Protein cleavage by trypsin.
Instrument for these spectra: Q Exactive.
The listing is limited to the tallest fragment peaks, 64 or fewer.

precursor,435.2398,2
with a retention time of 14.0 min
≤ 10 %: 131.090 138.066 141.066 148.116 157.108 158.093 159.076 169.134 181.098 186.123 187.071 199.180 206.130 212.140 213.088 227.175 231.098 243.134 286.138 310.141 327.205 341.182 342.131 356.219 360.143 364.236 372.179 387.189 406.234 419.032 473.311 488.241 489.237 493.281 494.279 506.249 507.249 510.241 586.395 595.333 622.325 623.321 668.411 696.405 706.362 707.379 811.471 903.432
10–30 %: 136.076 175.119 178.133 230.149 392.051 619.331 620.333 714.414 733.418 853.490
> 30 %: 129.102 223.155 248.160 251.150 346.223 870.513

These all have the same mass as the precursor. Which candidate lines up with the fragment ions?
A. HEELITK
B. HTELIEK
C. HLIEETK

HLIEETK (C). In terms of matched b and y ions, the counts are 2 for A, 0 for B and 7 for C.

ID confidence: fairly confident, 90%
Peak identities: 129.10: y1-18, 199.18: int LI-28, 213.09: int ET-18, 223.16: a2, 227.18: int LI, 230.15: y2-18, 231.10: int ET, 243.13: int IE, 248.16: y2, 251.15: b2, 342.13: int EET-18, 346.22: b3-18, 356.22: int LIE, 360.14: int EET, 364.24: b3, 372.18: int IEE, 488.24: y4-18, 493.28: b4, 506.25: y4, 619.33: y5, 622.33: b5, 714.41: y6-18